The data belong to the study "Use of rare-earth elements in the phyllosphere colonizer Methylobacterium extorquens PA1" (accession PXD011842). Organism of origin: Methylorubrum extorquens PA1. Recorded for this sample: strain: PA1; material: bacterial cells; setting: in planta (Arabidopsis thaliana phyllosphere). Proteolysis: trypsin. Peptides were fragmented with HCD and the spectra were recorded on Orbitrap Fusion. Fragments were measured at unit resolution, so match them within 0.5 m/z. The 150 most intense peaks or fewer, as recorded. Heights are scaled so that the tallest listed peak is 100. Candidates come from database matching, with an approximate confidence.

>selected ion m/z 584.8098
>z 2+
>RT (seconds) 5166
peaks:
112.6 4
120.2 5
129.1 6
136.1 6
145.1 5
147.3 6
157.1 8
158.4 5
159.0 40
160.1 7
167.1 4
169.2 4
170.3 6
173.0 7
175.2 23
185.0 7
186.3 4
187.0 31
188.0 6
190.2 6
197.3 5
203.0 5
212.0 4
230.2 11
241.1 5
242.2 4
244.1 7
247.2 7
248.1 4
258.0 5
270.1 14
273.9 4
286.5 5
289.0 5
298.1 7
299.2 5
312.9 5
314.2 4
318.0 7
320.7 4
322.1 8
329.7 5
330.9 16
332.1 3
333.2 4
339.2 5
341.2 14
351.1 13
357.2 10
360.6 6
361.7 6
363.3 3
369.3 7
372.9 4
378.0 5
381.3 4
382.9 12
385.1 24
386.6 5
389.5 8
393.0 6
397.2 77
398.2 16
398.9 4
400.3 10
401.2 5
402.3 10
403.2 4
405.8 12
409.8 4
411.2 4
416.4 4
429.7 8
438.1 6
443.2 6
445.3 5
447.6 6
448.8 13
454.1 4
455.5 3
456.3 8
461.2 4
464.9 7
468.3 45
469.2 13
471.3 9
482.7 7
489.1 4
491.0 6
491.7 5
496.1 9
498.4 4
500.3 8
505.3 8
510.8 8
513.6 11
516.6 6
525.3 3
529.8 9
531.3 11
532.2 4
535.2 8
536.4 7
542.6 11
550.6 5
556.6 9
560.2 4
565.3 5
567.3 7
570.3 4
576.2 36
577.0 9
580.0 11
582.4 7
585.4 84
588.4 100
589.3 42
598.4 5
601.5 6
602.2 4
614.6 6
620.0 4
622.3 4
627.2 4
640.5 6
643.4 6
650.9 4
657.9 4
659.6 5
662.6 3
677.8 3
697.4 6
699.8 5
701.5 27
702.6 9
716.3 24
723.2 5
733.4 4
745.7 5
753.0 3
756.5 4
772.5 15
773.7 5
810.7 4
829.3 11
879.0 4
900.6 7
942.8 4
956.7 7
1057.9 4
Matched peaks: y1-H2O at 157.1, imm(W) at 159.0, y1 at 175.2, y3-NH3 at 314.2, a3 at 369.3, b3 at 397.2, b3 isotope at 398.2, y4 at 402.3, y4 isotope at 403.2, b4 at 468.3, b4 isotope at 469.2, y5 at 531.3, y5 isotope at 532.2, precursor-H2O++ at 576.2, y6 at 588.4, y6 isotope at 589.3, y7 at 701.5, y7 isotope at 702.6, y8 at 772.5, y8 isotope at 773.7
Potential peptides:
1. (pyro)-QVWALGEAGVR | near certain, 99%
Modifications: cyclisation to pyroglutamate on the N-terminus | Chemical formula: C53H81N15O15 | Calculated monoisotopic mass: 1167.6037 Da | Error: +1.2 ppm | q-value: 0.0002 | Organism: Methylorubrum extorquens | Neutral mass: 1167.605 Da